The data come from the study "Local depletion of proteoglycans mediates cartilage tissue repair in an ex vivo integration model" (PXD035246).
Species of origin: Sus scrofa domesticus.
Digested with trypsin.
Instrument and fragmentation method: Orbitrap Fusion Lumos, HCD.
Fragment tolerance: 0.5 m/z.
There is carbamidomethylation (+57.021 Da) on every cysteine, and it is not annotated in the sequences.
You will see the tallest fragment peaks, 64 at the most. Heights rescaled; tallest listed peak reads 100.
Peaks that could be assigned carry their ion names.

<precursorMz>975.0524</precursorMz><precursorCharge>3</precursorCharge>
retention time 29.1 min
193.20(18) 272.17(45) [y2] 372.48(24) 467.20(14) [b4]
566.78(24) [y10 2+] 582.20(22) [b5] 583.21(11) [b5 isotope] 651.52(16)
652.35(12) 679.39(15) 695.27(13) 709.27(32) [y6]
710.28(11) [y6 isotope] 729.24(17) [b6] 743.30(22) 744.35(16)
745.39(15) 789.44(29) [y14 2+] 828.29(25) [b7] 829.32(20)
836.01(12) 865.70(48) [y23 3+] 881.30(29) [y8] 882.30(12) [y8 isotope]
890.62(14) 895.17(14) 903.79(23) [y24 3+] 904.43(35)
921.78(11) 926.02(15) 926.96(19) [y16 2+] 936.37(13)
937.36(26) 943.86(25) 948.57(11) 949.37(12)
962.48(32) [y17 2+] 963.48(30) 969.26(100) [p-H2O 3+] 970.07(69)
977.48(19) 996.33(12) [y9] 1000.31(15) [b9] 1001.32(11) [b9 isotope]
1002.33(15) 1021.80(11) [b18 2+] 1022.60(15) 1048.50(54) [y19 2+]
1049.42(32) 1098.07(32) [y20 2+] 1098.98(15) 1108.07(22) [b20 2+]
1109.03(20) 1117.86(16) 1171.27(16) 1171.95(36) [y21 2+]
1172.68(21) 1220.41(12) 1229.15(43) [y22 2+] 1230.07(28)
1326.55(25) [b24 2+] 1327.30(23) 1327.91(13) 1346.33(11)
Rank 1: DVDHDFVGDACDSDQDK[Label:13C(6)15N(2)]DGDGHQDSR[Label:13C(6)15N(4)]
Match confidence: 0.99
Other possibilities: none
Modifications: a heavy SILAC label on K17 and a heavy SILAC label on R26
Molecular formula: C101[13C]12H165N31[15N]6O52S
Calculated monoisotopic mass: 2922.1350 Da
Precursor mass error: +0.1 ppm
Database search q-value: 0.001
From protein: Cartilage oligomeric matrix protein (COMP, A0A8D2BJ94)
Taxon: Sus scrofa
Precursor neutral mass: 2922.135 Da